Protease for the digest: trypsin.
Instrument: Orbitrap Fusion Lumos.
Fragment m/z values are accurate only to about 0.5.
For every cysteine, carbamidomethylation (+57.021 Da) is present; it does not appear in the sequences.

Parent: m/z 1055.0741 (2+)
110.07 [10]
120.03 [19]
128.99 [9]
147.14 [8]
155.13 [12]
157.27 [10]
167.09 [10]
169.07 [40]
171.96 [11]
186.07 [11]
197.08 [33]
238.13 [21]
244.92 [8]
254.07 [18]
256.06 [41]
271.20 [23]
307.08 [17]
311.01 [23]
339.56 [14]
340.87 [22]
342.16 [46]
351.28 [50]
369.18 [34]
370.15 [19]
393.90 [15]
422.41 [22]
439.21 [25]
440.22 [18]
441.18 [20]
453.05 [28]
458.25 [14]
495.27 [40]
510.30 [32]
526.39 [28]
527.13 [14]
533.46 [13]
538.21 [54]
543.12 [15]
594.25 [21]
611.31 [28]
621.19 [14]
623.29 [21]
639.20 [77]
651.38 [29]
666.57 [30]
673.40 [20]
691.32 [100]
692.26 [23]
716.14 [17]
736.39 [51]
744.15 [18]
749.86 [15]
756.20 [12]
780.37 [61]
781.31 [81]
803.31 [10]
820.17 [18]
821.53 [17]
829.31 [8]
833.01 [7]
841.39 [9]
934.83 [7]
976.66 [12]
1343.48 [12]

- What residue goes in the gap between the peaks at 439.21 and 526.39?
  Observed 87.18, residue mass 87.03, matched to serine (S).

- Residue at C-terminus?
  K, lysine.

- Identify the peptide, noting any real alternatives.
  KAAPASIPPFPVLEPVTSCK [confident]

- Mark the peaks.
  m/z 147.14: y1+
m/z 307.08: y2+
m/z 495.27: y4+
m/z 594.25: y5+
m/z 691.32: y6+
m/z 820.17: y7+
m/z 271.20: b3+
m/z 439.21: b5+
m/z 526.39: b6+
m/z 736.39: b8+
m/z 128.99: y1-H2O+
m/z 673.40: y6-H2O+
m/z 803.31: y7-NH3+
m/z 254.07: b3-NH3+
m/z 351.28: b4-NH3+
m/z 422.41: b5-NH3+
m/z 621.19: b7-H2O+
m/z 171.96: a2+
m/z 611.31: a7+
m/z 639.20: b7+ or y11++
m/z 120.03: immonium F
m/z 692.26: y6+ M+1

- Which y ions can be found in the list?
  y1, y2, y4, y5, y6 and y7.